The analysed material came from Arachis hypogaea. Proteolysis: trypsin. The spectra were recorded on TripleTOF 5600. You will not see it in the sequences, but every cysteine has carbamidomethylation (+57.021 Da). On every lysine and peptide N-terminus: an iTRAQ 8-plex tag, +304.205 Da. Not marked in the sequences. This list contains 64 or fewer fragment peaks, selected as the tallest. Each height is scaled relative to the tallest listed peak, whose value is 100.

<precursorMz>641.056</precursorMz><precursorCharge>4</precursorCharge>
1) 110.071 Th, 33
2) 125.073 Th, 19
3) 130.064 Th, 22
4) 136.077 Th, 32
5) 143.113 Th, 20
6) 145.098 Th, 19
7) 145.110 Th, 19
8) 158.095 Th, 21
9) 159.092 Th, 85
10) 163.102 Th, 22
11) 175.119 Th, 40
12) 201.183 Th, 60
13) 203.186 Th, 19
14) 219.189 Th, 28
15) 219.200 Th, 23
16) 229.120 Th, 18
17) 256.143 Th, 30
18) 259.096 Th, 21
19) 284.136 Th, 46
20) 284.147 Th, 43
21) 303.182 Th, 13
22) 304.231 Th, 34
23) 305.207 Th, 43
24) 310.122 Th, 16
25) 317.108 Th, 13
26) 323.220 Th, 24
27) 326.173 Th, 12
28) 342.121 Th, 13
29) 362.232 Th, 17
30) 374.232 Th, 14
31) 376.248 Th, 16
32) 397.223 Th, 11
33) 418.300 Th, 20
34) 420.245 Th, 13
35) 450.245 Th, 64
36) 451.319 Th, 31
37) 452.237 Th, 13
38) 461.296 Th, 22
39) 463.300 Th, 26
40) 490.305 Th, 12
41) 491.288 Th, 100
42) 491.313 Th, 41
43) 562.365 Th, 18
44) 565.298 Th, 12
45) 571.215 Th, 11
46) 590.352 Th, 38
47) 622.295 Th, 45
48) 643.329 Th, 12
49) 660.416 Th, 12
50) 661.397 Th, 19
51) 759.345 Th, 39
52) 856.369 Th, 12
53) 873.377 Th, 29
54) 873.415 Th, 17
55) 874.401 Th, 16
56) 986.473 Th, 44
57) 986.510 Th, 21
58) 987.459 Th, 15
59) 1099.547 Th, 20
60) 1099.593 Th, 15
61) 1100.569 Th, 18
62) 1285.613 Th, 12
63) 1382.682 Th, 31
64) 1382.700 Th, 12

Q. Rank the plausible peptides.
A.
- WVASNDSDPWILNHGDFQR, high

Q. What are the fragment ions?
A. 175.12: y1 | 303.18: y2 | 450.25: y3 | 622.30: y5 | 759.35: y6 | 986.47: y8 | 1099.55: y9 | 643.33: y10++ | 1382.70: y11 | 491.29: b1 | 590.35: b2 | 661.40: b3 | 158.10: y1-NH3 | 856.37: y7-NH3 | 463.30: a1 | 562.37: a2 | 317.11: int(SND) | 397.22: int(PWI) | 110.07: imm(H) | 159.09: imm(W)